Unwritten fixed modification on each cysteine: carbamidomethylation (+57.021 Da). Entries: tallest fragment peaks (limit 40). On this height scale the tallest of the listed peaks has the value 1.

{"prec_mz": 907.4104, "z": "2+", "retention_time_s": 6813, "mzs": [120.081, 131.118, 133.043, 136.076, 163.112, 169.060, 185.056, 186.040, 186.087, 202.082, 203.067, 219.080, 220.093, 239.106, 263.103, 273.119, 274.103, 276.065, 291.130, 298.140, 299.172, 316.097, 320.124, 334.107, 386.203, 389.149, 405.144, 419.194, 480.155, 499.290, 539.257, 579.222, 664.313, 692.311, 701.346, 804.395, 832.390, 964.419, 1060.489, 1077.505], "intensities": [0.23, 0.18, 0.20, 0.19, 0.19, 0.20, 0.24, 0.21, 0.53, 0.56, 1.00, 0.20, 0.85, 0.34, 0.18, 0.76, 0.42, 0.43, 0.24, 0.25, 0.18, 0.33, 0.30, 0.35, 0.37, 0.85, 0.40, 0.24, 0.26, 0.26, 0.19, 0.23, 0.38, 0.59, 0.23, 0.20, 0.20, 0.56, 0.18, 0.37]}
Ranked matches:
#1 LCDFGVSGQLIDSMANS: probable, 90%
Mods: only the fixed ones
Precursor mass error: +2.2 ppm
Backbone bonds with an ion: 6 of 16
Neutral mass: 1812.806 Da
Cleavage: one end was not made by the enzyme
Order not shown by the fragments: L1-D3, F4-V6, S7-Q9, I11-M14, N16-S17
Interpreted peaks:
m/z 203.067: y2-NH3
m/z 220.093: y2
m/z 389.149: b3
m/z 273.119: y3-H2O
m/z 692.311: b6
m/z 964.419: b9
m/z 202.082: y2-H2O
m/z 186.087: GQ internal
m/z 276.065: CD internal
m/z 274.103: y3-NH3
m/z 405.144: y4-NH3
m/z 664.313: a6
m/z 1077.505: b10
m/z 386.203: SGQL internal
m/z 334.107: DSM internal
m/z 316.097: DSM-H2O internal
m/z 320.124: DFG internal
m/z 480.155: CDFG internal
m/z 419.194: DFGV internal
m/z 291.130: y3
m/z 120.081: imm(F)
m/z 219.080: SM internal
m/z 133.043: imm(C(cam))
m/z 832.390: y8-H2O
m/z 263.103: DF internal
m/z 299.172: GQL internal

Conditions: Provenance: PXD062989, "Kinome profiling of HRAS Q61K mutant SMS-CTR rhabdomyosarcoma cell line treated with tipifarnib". Sampled organism(s): Homo sapiens. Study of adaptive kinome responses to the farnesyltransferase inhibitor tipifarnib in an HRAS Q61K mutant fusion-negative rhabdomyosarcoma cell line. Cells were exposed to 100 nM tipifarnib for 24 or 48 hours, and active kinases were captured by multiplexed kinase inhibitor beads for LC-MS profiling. Experimental condition: strain: SMS-CTR; material: rhabdomyosarcoma cell line; genotype: HRAS Q61K mutant; extract: multiplexed kinase inhibitor bead enrichment. enzyme=trypsin. Fragment spectra were generated by HCD and measured on Q Exactive HF.